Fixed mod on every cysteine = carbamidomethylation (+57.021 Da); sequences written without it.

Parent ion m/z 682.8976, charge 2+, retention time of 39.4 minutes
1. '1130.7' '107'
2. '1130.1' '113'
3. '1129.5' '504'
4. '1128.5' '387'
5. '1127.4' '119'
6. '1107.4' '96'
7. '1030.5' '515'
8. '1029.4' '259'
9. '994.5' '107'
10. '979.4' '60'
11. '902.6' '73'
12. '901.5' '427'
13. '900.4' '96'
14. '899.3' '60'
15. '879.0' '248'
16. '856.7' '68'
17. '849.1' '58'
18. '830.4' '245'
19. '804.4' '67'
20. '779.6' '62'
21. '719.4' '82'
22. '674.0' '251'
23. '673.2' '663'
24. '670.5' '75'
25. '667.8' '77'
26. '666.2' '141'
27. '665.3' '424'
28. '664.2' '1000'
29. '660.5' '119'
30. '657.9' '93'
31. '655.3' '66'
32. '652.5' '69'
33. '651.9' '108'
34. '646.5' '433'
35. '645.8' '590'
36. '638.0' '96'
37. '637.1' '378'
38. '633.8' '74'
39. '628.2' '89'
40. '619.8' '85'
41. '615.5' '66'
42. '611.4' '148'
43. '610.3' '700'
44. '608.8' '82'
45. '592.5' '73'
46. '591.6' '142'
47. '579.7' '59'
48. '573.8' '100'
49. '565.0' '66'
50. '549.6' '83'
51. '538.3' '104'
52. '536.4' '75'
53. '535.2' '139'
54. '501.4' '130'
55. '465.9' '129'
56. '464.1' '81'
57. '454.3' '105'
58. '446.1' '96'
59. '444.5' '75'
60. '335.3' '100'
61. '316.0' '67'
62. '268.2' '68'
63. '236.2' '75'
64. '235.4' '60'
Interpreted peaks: 454.3 y4, 830.4 y7, 901.5 y8, 1030.5 y9, 1129.5 y10, 236.2 b2, 335.3 b3, 464.1 b4, 535.2 b5, 446.1 b4-H2O, 664.2 b6-H2O, 994.5 b9-H2O, 1107.4 b10-H2O, 665.3 b6-H2O 13C, 902.6 y8 13C
Matches:
1. TK[+6.0201]VEAFQTTISK[+6.0201] (prob. 65%)

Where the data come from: Sample species: Mus musculus. Recorded for this sample: strain: TtT/GF; material: cultured cells; silac mix: vehicle (light) and SB431542 TGFβ receptor I inhibitor (heavy); fraction: fraction 20. Proteins were subjected to digestion with trypsin. Note that the instrument was LTQ Orbitrap. The fragment scans are low resolution (about ±0.5 m/z).